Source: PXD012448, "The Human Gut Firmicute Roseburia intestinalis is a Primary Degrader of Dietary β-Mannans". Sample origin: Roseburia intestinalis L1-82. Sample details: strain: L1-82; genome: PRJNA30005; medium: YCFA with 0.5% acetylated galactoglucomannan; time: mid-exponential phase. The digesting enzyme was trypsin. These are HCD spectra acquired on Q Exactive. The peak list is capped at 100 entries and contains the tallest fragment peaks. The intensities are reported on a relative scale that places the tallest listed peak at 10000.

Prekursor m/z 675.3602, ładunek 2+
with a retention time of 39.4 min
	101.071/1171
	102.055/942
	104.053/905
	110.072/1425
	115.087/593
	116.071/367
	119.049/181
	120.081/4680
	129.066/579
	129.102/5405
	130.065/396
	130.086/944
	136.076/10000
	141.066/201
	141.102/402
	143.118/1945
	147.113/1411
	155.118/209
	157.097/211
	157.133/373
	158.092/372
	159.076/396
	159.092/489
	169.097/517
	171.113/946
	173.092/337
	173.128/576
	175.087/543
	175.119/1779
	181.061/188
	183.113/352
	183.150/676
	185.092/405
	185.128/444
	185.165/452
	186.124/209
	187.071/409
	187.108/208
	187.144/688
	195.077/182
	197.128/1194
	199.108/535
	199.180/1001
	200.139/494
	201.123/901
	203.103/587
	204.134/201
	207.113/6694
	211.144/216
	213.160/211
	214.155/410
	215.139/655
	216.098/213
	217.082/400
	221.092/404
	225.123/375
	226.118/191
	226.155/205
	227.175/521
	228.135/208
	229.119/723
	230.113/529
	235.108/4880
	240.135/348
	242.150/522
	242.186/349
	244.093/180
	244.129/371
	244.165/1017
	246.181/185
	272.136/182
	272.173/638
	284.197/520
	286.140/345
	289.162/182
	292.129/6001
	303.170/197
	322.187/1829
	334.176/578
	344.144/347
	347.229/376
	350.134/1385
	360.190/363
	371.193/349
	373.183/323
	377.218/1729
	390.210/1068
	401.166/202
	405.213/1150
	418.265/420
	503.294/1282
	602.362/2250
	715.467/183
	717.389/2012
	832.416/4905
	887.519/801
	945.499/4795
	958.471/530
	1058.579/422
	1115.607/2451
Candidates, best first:
  AYGLIDDVITNR (prob. 99%)
PTMs: none; Monoisotopic mass: 1348.6987 Da; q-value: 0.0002; Protein: ATP-dependent Clp protease proteolytic subunit (clpP, C7GE01); Protein positions: 182-193; Taxon: Roseburia intestinalis; Precursor neutral mass: 1348.706 Da; Stretches of unproven order: A1-Y2
Ions assigned:
175.119 → y(1)
289.162 → y(2)
390.210 → y(3)
503.294 → y(4)
602.362 → y(5)
717.389 → y(6)
832.416 → y(7)
945.499 → y(8)
1058.579 → y(9)
1115.607 → y(10)
235.108 → b(2)
292.129 → b(3)
405.213 → b(4)
158.092 → y(1)-NH3
272.136 → y(2)-NH3
373.183 → y(3)-NH3
207.113 → a(2)
377.218 → a(4)
143.118 → GL-CO internal
171.113 → GL internal
185.165 → VI-CO internal
187.144 → IT-CO internal
197.128 → IT-H2O internal
199.180 → LI-CO internal
201.123 → ID-CO internal
213.160 → VI internal
215.139 → IT internal
216.098 → TN internal
221.092 → YG internal
227.175 → LI internal
229.119 → ID internal
284.197 → GLI internal
334.176 → YGL internal
344.144 → IDD internal
136.076 → imm Y